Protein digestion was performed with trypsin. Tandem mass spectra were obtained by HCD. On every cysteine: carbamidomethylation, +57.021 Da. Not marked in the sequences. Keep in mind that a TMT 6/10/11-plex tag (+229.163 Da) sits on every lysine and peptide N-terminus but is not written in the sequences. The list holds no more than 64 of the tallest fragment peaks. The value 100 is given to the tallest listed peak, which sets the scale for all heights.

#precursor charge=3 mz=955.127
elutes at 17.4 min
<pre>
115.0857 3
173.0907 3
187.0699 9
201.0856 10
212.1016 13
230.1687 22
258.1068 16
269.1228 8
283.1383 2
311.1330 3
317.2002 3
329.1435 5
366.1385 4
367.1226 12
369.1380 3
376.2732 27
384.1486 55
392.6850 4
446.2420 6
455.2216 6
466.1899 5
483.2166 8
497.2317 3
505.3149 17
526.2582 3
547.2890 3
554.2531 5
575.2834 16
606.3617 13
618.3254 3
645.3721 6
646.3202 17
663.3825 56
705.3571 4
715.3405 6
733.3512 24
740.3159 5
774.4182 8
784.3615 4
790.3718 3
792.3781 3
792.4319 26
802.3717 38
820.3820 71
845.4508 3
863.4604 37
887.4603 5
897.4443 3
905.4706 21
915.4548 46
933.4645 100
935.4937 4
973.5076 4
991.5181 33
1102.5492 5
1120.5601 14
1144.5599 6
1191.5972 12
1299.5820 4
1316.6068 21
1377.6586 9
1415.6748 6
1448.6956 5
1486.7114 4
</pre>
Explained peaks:
376.2732,y1
505.3149,y2
606.3617,y3
663.3825,y4
792.4319,y5
863.4604,y6
991.5181,y8
1120.5601,y9
1191.5972,y10
1377.6586,y12
1448.6956,y13
317.2002,b1
446.2420,b2
575.2834,b3
646.3202,b4
733.3512,b5
820.3820,b6
933.4645,b7
1144.5599,b9
1316.6068,b11
1415.6748,b12
1486.7114,b13
645.3721,y4-18
774.4182,y5-18
845.4508,y6-18
973.5076,y8-18
1102.5492,y9-18
715.3405,b5-18
802.3717,b6-18
915.4548,b7-18
1299.5820,b11-17
547.2890,a3
618.3254,a4
705.3571,a5
905.4706,a7
173.0907,int EA-28
187.0699,int GE
201.0856,int EA
212.1016,int PN
258.1068,int AGE
269.1228,int PNG
329.1435,int AGEA
384.1486,int PNGD
483.2166,int PNGDV
554.2531,int PNGDVA
230.1687,whole tag
Best candidate: SEEASSLPNGDVAGEAEGAAEGTEK
Match confidence: high, 99%
PTMs: only the fixed ones; Calculated monoisotopic mass: 2862.3772 Da; Explained intensity: 92%; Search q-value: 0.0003